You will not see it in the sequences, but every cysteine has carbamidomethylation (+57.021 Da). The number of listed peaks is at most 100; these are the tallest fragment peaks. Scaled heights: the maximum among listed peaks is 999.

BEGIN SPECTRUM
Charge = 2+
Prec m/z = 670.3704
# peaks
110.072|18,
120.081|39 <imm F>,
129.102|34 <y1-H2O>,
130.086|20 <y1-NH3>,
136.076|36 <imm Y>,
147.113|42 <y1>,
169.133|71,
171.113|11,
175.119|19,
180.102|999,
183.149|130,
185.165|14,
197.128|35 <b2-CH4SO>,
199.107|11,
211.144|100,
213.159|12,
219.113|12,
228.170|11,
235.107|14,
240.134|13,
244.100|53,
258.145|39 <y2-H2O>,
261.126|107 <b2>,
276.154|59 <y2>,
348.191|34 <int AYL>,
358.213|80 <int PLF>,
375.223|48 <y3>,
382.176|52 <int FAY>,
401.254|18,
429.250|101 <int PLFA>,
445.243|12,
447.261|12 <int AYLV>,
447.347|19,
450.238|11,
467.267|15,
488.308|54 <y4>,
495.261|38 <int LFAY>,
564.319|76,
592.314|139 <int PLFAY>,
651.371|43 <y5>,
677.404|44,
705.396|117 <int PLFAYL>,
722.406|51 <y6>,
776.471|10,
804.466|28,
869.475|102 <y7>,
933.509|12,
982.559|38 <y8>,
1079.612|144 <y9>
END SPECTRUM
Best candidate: LM[Oxidation]PLFAYLVEK
How sure: 99%
Mods: oxidation on M2
Calculated mass: 1338.7257 Da
Precursor mass error: +0.4 ppm
Explained intensity: 46%
Backbone bonds with an ion: 9 of 10
Measured neutral mass: 1338.726 Da

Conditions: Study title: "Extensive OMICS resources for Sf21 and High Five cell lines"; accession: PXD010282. Species listed for the study: Spodoptera frugiperda and Trichoplusia ni. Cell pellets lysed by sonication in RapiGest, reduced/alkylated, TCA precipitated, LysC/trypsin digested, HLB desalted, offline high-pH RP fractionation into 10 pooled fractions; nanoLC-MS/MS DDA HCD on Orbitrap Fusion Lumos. The sample was digested using trypsin. Fragment m/z values are singly charged equivalents where a charge could be assigned, and as recorded otherwise.